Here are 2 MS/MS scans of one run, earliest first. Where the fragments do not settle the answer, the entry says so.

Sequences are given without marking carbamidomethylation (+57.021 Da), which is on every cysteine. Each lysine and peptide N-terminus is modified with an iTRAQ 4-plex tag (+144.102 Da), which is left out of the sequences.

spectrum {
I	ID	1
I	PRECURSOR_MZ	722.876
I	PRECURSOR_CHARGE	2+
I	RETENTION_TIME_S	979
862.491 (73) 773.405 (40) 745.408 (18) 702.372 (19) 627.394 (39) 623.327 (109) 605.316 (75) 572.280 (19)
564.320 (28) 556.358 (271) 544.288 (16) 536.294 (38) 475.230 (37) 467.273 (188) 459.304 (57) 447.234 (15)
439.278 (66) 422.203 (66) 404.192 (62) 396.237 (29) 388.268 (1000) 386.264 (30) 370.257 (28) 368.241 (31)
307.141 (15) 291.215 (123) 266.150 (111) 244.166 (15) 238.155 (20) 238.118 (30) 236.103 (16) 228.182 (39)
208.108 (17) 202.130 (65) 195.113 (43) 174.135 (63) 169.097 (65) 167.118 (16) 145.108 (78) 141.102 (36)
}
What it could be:
* GPPASS(+79.97)PAPAPK: 0.70
* GPPAS(+79.97)SPAPAPK: 0.25
The fragments leave the site open.
Neutral mass: 1443.737 Da
Fragment annotation (first sequence): internal PA-CO = 141.102, intact tag = 145.108, internal PP-CO = 167.118, internal PA = 169.097, a1 = 174.135, internal PP = 195.113, b1 = 202.130, internal PPA = 266.150, y1 = 291.215, a3 = 368.241, y2-H2O = 370.257, y2 = 388.268, b3 = 396.237, a4 = 439.278, y3 = 459.304, b4 = 467.273, b5-H2O = 536.294, y4 = 556.358, b6-H3PO4 = 623.327, y5 = 627.394

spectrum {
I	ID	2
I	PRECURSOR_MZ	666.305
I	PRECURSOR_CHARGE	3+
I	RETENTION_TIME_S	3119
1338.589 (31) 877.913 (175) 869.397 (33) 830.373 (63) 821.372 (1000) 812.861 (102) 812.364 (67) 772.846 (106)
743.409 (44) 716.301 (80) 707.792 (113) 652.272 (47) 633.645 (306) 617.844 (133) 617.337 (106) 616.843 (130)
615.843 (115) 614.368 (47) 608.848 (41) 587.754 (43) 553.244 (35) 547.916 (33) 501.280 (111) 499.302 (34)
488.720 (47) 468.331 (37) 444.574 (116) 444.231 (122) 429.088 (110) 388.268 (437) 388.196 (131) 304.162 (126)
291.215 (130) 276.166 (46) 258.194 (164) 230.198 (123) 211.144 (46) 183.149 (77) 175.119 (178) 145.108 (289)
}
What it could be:
* LPLQES(+79.97)EEEEREER: 0.98
Elemental formula: C76[13C]3H130N22[15N]O35P
Cleavages seen: 6 of 13
Neutral mass: 1995.893 Da
Fragment annotation: intact tag = 145.108, y1 = 175.119, internal PL-CO = 183.149, internal PL = 211.144, a1 = 230.198, b1 = 258.194, y2 = 304.162, b3 = 468.331, y7++ = 488.720, y8++ = 553.244, y9-H3PO4++ = 587.754, precursor-H3PO4+++ = 633.645, y10-H3PO4++ = 652.272, y11-H3PO4++ = 716.301, y12-H3PO4++ = 772.846, y13-H3PO4++ = 821.372, y6-NH3 = 830.373

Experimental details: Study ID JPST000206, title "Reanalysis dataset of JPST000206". The sample is from Homo sapiens. The sample: strain: HCT116; material: cells; extract: IMAC phosphopeptide enrichment; itraq mix: metastatic clone (116, 117) and non-metastatic parent clone (114, 115). Protein cleavage by trypsin. These spectra were measured on LTQ Orbitrap Velos.